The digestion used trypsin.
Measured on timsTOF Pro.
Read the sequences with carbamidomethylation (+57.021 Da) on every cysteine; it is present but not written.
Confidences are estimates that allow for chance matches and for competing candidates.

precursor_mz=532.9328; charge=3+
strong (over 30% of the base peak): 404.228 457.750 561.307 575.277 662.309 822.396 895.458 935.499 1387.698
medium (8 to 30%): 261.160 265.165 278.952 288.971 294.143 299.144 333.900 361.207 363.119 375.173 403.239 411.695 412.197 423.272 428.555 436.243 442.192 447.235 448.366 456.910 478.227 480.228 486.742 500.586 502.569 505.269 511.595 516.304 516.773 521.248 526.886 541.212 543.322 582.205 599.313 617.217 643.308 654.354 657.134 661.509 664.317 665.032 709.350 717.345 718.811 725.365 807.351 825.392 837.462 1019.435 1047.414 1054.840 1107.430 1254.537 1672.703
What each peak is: y2 (261.16); y6 (575.28); y7 (662.31); b5 (561.31); b7 (822.40); b7^2 (411.70); y10-NH3 (1019.44); prec-CH4SO^3 (511.60)
Putative IDs:
1. RGFSIM(ox)NLSGDAANK (90%)
Modifications: oxidation on M6
Mass error: +2.5 ppm
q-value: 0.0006
Observed mass: 1595.777 Da
Residues the ladder does not order: R1-I5, M6-N7, G10-A13, N14-K15